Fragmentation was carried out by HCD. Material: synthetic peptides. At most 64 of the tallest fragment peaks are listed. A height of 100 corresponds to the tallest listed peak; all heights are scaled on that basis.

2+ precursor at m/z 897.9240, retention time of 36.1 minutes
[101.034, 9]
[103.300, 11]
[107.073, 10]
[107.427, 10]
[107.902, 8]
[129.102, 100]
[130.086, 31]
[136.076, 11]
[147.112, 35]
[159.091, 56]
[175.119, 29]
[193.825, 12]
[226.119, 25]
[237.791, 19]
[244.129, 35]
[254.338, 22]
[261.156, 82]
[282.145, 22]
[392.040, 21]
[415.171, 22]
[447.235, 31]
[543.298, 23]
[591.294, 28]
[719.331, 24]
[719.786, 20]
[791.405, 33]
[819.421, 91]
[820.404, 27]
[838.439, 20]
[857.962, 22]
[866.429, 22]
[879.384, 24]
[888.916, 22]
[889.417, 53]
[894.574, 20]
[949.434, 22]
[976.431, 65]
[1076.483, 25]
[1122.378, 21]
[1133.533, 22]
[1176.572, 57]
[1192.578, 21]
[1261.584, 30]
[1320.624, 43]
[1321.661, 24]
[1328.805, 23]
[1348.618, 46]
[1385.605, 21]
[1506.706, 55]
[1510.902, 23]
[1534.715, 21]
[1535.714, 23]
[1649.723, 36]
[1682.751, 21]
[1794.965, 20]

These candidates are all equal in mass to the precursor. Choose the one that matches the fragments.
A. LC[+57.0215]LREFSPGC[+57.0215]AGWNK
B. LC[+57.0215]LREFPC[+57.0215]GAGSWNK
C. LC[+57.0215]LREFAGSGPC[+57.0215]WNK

Answer: B (LC[+57.0215]LREFPC[+57.0215]GAGSWNK). Number of matched b and y ions: 8 for A, 13 for B and 8 for C.

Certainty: firm, 99%
Peaks accounted for: 147.112 (y1); 261.156 (y2); 447.235 (y3); 591.294 (y5); 879.384 (y8); 976.431 (y9); 543.298 (b4); 819.421 (b6); 1076.483 (b8); 1133.533 (b9); 1261.584 (b11); 1348.618 (b12); 1534.715 (b13); 129.102 (y1-H2O); 130.086 (y1-NH3); 244.129 (y2-NH3); 1320.624 (a12); 1506.706 (a13); 888.916 (p-H2O 2+); 889.417 (p-NH3 2+); 159.091 (imm(W)); 1535.714 (b13 isotope)